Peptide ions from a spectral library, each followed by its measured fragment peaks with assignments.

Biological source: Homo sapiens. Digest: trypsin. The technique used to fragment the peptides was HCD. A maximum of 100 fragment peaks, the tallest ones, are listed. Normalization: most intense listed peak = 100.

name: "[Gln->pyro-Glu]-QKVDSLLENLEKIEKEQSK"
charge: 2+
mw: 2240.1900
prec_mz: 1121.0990
mz_array: [110.071, 129.102, 136.061, 147.112, 152.056, 223.154, 234.144, 240.134, 251.149, 258.144, 275.171, 334.187, 344.191, 345.175, 346.222, 362.202, 364.232, 408.186, 426.196, 454.228, 463.301, 473.236, 491.244, 522.231, 534.337, 555.252, 573.264, 619.340, 621.299, 626.348, 636.333, 654.344, 667.321, 675.305, 692.333, 748.382, 767.428, 786.374, 809.392, 811.893, 820.391, 835.912, 861.467, 871.427, 874.395, 894.487, 896.470, 915.543, 919.462, 938.432, 952.003, 989.561, 994.479, 1001.539, 1004.529, 1010.519, 1025.460, 1034.480, 1039.040, 1048.044, 1057.051, 1085.025, 1085.546, 1088.554, 1089.054, 1092.566, 1099.036, 1103.050, 1103.573, 1105.521, 1112.096, 1112.594, 1114.590, 1118.606, 1138.546, 1209.582, 1218.616, 1230.614, 1252.639, 1305.642, 1324.618, 1330.248, 1345.732, 1352.658, 1353.651, 1380.735, 1423.689, 1434.685, 1474.770, 1475.774, 1493.810, 1551.725, 1571.738, 1587.852, 1622.858, 1623.858, 1721.849, 1750.945, 1787.962, 1879.984]
intensity_array: [27, 12, 13, 7, 6, 28, 10, 6, 36, 4, 5, 4, 8, 7, 10, 36, 14, 9, 9, 22, 13, 5, 24, 30, 9, 10, 10, 22, 7, 6, 4, 10, 5, 13, 9, 21, 10, 16, 11, 5, 8, 5, 11, 38, 5, 46, 12, 5, 15, 14, 13, 15, 4, 6, 20, 7, 5, 7, 5, 19, 24, 8, 4, 22, 39, 4, 6, 5, 6, 10, 59, 100, 4, 9, 6, 5, 4, 9, 7, 12, 9, 5, 15, 5, 9, 6, 6, 7, 15, 16, 10, 4, 14, 14, 9, 10, 8, 6, 5, 5]
ion: [null, "y1-H2O", null, "y1", null, null, "y2", "b2", null, "EK internal", null, null, "y3-H2O", "y3-NH3", null, "y3", null, null, null, "b4", null, "y4-H2O", "y4", null, null, null, null, "y5", null, "a6", "b6-H2O", "b6", null, null, null, "y6", "b7", null, null, null, null, null, "y7", null, null, "y15(2+)", "b8", null, null, null, "y16(2+)", "y8", null, "y17(2+)", "b17(2+)", "b9", null, null, "b18-H2O(2+)", "b18(2+)", null, null, null, null, null, null, null, null, null, null, "prec-H2O(2+)", "prec-NH3(2+)", null, "y9", null, null, null, null, "b11", null, null, null, "y11", null, null, "b12", null, null, "y12", "y12 iso1", "b13", null, null, "y13", "b14", "b14 iso1", null, "b15", "y15", "b16"]
ID confidence: 0.99

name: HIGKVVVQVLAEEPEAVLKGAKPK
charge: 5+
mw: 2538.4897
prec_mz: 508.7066
mz_array: [101.071, 102.055, 110.072, 120.081, 129.102, 130.050, 130.065, 130.086, 136.076, 137.116, 143.118, 147.113, 155.081, 155.128, 157.133, 159.092, 169.133, 171.113, 171.149, 173.092, 173.128, 175.119, 183.113, 183.149, 185.093, 185.128, 185.165, 187.144, 197.129, 199.108, 199.181, 200.139, 201.087, 201.124, 211.144, 213.087, 213.160, 215.139, 217.136, 223.155, 226.119, 226.154, 227.102, 228.134, 229.118, 241.082, 242.186, 244.165, 251.150, 256.175, 260.197, 298.139, 300.153, 327.204, 338.134, 353.246, 367.238, 369.213, 379.905, 380.236, 385.256, 397.208, 414.233, 422.759, 431.269, 456.307, 458.294, 466.803, 468.251, 472.297, 474.267, 480.803, 482.302, 498.344, 498.808, 499.302, 500.320, 502.321, 520.827, 569.354, 594.401, 595.303, 601.394, 622.396, 624.331, 624.870, 628.412, 634.404, 646.372, 714.476, 733.475, 735.491, 737.418, 741.505, 745.436, 785.516, 805.435, 861.536, 894.543, 911.606]
intensity_array: [17, 78, 33, 53, 100, 10, 31, 16, 17, 39, 25, 32, 16, 14, 15, 18, 31, 14, 14, 17, 14, 17, 12, 18, 10, 35, 25, 18, 16, 32, 19, 21, 35, 19, 15, 11, 12, 17, 18, 26, 12, 25, 47, 35, 12, 13, 14, 68, 27, 17, 15, 48, 10, 13, 15, 10, 10, 19, 13, 15, 24, 29, 14, 10, 28, 16, 10, 22, 15, 11, 17, 35, 15, 12, 25, 14, 42, 22, 13, 71, 9, 11, 22, 17, 16, 14, 25, 15, 14, 11, 15, 10, 10, 26, 19, 14, 15, 11, 12, 18]
ion: ["imm(Q)", "imm(E)", "imm(H)", null, "y1-H2O", null, null, "y1-NH3", null, null, null, "y1", null, null, null, null, null, null, null, null, null, null, null, null, null, null, null, null, null, null, null, null, null, null, null, null, null, null, null, "a2", null, "y2-H2O", null, null, null, null, null, "y2", "b2", null, null, "PEA internal", "EAV internal", "VVQ internal", null, null, "b7(2+)", null, "y11(3+)", "y11(3+) iso1", "KGAK internal", "PEAV internal", null, "b8-NH3(2+)", "b8(2+)", "y9(2+)", null, null, null, null, null, "b9(2+)", null, null, null, null, "y5", null, "y10(2+)", "y11(2+)", null, null, null, null, null, "y12-H2O(2+)", "y6", "b6", null, null, "b7", null, null, "y7", null, null, null, "b8", null, "y9"]
ID confidence: 0.99

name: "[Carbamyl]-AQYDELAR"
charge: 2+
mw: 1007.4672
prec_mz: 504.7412
mz_array: [120.081, 127.948, 129.102, 130.086, 132.077, 133.663, 134.624, 136.076, 143.118, 147.113, 155.083, 157.098, 157.110, 157.134, 158.093, 164.840, 166.062, 167.093, 171.149, 172.108, 172.146, 175.109, 175.119, 183.077, 185.165, 187.145, 194.698, 195.114, 198.087, 200.103, 203.104, 205.268, 210.392, 215.115, 221.914, 226.083, 228.135, 229.130, 233.166, 243.109, 244.094, 244.166, 245.077, 246.125, 246.156, 247.108, 248.161, 251.103, 251.151, 260.197, 263.151, 264.135, 275.103, 275.218, 279.098, 293.155, 296.788, 323.955, 342.215, 344.125, 350.134, 357.180, 358.163, 359.241, 367.641, 373.282, 390.131, 392.430, 400.955, 408.140, 409.277, 438.716, 462.487, 470.273, 488.282, 491.178, 506.463, 507.424, 519.175, 534.341, 545.269, 577.847, 585.298, 586.285, 603.310, 619.368, 628.058, 631.268, 650.241, 692.336, 743.949, 766.373, 780.397, 830.452, 877.405, 882.402, 894.430, 896.363, 925.890, 933.225]
intensity_array: [7, 2, 12, 12, 7, 2, 2, 19, 5, 8, 2, 3, 3, 3, 6, 2, 2, 2, 5, 3, 3, 3, 29, 17, 8, 3, 2, 2, 2, 29, 4, 2, 2, 5, 2, 4, 2, 6, 4, 12, 4, 3, 13, 8, 16, 13, 2, 3, 3, 5, 2, 4, 4, 3, 7, 4, 2, 2, 7, 8, 2, 2, 4, 25, 2, 2, 4, 2, 2, 16, 3, 14, 2, 8, 56, 2, 2, 2, 3, 4, 4, 2, 6, 3, 70, 4, 2, 2, 4, 8, 3, 100, 5, 2, 19, 2, 8, 4, 3, 2]
ion: [null, null, null, null, null, null, null, "imm(Y)", null, null, null, null, "y1-H2O", null, "y1-NH3", null, null, null, null, null, null, null, "y1", null, null, null, null, null, null, null, null, null, null, "a2", null, "b2-NH3", null, "y2-NH3", null, "b2", null, null, "DE internal", null, "y2", null, null, "YD-CO internal", null, null, null, null, null, null, "YD internal", "y5-H2O(2+)", null, null, "y3-NH3", null, null, null, "DEL internal", "y3", null, null, "YDE-H2O internal", null, null, "YDE internal", null, "y7-H2O(2+)", null, "y4-H2O", "y4", null, null, null, null, null, null, null, "y5-H2O", "y5-NH3", "y5", null, null, null, "b5", null, null, "y6", null, null, "y7-NH3", null, "y7", null, null, null]
ID confidence: 0.99

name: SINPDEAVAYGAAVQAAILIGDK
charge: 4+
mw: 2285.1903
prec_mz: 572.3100
mz_array: [101.072, 102.055, 110.072, 120.081, 127.087, 128.107, 129.066, 129.103, 130.087, 136.076, 142.087, 143.118, 144.065, 147.113, 155.081, 157.134, 171.113, 173.129, 175.119, 183.114, 185.128, 187.108, 197.129, 199.180, 200.104, 201.124, 207.113, 210.025, 211.144, 213.088, 215.103, 221.092, 226.082, 226.119, 227.176, 228.135, 233.165, 235.108, 239.140, 240.134, 246.156, 256.166, 257.149, 261.160, 262.140, 267.134, 271.140, 271.175, 283.141, 285.145, 292.129, 297.157, 298.213, 299.172, 315.167, 318.144, 319.162, 335.171, 342.132, 363.162, 367.199, 369.251, 370.209, 384.222, 406.208, 409.219, 413.166, 417.214, 432.245, 441.245, 455.773, 456.172, 488.250, 510.182, 512.233, 520.255, 527.210, 533.279, 538.258, 545.330, 577.313, 596.230, 626.279, 656.289, 658.419, 690.393, 697.314, 709.316, 710.309, 727.329, 729.453, 761.435, 777.325, 800.494, 808.380, 860.511, 861.502, 911.517, 917.414, 928.551]
intensity_array: [17, 11, 4, 50, 8, 3, 8, 26, 13, 100, 3, 10, 3, 20, 4, 3, 8, 60, 17, 3, 7, 47, 3, 13, 25, 23, 12, 3, 3, 6, 9, 12, 4, 3, 13, 8, 4, 8, 3, 3, 3, 11, 18, 4, 10, 3, 8, 7, 3, 15, 20, 3, 7, 8, 7, 4, 45, 4, 15, 6, 4, 10, 7, 3, 3, 9, 20, 4, 42, 3, 3, 9, 3, 3, 8, 8, 9, 3, 3, 35, 11, 4, 8, 3, 18, 8, 4, 8, 9, 14, 22, 29, 3, 29, 3, 12, 3, 13, 4, 14]
ion: ["imm(Q)", "imm(E)", null, null, null, null, "GA internal", "y1-H2O", "y1-NH3", "imm(Y)", null, "AV-CO internal", null, "y1", null, "AI-CO internal", "AV internal", "a2", null, "b2-H2O", "AI internal", null, null, "IL-CO internal", "QA internal", "b2", "AY-CO internal", null, null, "PD internal", null, "YG internal", null, null, "IL internal", "IN internal", null, "AY internal", null, null, null, "AAI internal", null, null, "y2", null, "QAA internal", null, null, null, "AYG internal", "b3-H2O", "AIL internal", "AVQ internal", "b3", null, "y3", null, "PDE internal", null, null, "AAIL internal", "AAVQ internal", "QAAI internal", null, null, "PDEA internal", null, "y4", null, "y9-H2O(2+)", "NPDE internal", null, null, "PDEAV internal", null, null, null, null, "y5", null, null, null, "b6", "y6", null, null, "b7-H2O", null, "b7", "y7", null, null, "y8", "b8-H2O", null, null, "y9-NH3", null, "y9"]
ID confidence: 0.90